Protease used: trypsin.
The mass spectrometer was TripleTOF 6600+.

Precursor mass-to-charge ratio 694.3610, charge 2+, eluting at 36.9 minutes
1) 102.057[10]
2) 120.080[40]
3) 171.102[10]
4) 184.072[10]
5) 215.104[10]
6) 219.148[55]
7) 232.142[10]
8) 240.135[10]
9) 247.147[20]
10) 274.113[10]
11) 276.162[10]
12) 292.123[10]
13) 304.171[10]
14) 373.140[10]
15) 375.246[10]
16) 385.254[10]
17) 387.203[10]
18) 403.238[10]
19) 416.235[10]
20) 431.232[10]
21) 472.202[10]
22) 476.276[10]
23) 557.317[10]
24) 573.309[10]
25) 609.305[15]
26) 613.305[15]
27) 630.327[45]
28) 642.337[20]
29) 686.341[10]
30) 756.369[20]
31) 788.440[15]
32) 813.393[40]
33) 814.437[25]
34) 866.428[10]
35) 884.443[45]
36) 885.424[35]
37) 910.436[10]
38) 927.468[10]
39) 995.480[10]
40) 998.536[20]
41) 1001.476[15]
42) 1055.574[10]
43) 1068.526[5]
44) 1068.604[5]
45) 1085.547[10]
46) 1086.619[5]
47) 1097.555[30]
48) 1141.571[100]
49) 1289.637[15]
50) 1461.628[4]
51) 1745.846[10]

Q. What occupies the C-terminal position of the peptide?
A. It is lysine (K).

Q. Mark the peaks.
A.
m/z 120.080: F immonium
m/z 219.148: a2
m/z 247.147: b2
m/z 304.171: b3
m/z 557.317: b6-H2O
m/z 609.305: y5
m/z 756.369: y6
m/z 813.393: y7
m/z 866.428: y8-H2O
m/z 884.443: y8
m/z 910.436: b9
m/z 1141.571: y11

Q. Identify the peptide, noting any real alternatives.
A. VFGSLAGFMMSIK
Confidence: 99%

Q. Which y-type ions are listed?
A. y5, y6, y7, y8 and y11.

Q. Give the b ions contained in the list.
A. b2, b3 and b9.